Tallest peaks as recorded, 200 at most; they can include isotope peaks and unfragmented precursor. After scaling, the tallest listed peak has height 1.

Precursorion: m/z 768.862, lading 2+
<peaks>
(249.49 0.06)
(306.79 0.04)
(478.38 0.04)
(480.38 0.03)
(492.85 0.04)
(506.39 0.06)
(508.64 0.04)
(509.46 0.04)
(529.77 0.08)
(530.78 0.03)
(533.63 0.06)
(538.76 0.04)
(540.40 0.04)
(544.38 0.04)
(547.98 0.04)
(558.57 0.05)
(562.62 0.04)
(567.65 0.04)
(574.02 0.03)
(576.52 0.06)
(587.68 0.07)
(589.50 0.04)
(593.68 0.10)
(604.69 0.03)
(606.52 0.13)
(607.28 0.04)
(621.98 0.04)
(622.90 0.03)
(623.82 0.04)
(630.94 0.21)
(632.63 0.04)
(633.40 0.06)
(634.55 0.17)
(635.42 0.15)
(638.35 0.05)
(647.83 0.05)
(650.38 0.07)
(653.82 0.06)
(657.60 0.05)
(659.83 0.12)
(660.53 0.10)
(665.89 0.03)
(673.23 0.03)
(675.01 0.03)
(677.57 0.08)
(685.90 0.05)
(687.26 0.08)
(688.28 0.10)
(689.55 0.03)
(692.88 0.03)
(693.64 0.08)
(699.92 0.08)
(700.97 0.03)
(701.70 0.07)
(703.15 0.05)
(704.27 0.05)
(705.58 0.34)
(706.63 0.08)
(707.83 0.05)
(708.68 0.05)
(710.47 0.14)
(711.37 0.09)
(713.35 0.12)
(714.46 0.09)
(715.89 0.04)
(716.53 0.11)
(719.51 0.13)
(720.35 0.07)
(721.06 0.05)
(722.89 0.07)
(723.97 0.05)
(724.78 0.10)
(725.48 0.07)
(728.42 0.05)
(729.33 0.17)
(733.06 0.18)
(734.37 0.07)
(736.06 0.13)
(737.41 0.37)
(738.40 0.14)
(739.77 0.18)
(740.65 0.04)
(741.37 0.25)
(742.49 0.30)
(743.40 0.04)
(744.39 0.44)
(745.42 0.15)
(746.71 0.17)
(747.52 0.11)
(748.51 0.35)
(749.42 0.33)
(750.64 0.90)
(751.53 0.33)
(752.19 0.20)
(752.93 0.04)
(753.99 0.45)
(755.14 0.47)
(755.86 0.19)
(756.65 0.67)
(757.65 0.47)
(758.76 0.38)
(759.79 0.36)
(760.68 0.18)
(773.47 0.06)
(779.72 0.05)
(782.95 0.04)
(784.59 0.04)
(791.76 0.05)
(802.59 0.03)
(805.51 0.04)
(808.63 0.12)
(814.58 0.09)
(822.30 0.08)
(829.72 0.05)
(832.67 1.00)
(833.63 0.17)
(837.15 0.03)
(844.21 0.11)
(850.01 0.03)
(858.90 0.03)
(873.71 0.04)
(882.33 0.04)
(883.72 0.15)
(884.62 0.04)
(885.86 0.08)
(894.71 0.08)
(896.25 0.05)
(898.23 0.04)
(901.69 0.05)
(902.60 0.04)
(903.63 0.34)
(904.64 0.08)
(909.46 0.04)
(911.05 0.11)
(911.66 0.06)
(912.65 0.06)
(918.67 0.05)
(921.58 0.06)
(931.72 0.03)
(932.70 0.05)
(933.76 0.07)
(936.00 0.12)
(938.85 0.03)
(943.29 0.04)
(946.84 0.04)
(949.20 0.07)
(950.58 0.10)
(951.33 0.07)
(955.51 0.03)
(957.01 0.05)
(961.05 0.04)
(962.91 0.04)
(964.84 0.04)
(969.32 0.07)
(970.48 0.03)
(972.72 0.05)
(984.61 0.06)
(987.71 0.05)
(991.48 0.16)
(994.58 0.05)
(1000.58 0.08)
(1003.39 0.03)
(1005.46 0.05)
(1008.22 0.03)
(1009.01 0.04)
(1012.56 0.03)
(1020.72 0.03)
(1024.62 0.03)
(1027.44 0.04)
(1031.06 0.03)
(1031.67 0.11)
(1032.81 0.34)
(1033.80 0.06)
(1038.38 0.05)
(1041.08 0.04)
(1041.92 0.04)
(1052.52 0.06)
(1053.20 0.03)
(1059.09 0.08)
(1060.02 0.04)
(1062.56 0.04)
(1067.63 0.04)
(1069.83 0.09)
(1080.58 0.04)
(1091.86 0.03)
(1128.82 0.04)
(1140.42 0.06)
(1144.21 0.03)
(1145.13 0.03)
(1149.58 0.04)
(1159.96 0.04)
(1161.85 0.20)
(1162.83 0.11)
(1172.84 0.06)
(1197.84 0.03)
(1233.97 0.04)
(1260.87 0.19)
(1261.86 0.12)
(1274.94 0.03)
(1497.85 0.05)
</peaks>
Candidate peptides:
1. YIVEEAPEGASSER	secure
PTMs: none
Formula: C65H101N17O26
Calculated monoisotopic mass: 1535.7104 Da
Bonds covered: 7 of 13
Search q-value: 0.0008
Observed mass: 1535.709 Da
Residues whose order the peaks leave open: Y1-I2, G9-R14
Peak annotations: y6 (606.52), y8 +PE (832.67), y9 +A (903.63), y10 +E (1032.81), y11 +E (1161.85), y12 +V (1260.87), b5 (634.55), b6 +A (705.58), b7 +P (802.59), b8 +E (931.72), y6-NH3 (589.50), y8-H2O (814.58), b11-H2O (1128.82), a2 (249.49), a6 (677.57), b6 iso1 (706.63), y8 iso1 (833.63), y9 iso1 (904.64), y10 iso1 (1033.80), y11 iso1 (1162.83), y12 iso1 (1261.86)

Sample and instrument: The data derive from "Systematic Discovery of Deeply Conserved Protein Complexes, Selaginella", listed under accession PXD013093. Species of origin: Selaginella moellendorffii. Recorded for this sample: run type: fraction series; material: green tissue; extract: native protein extract, size exclusion chromatography; fraction: SEC fraction 04. Enzyme used for proteolysis: trypsin. Instrument | Orbitrap Fusion Lumos. MS2 resolution: low (0.5 m/z tolerance).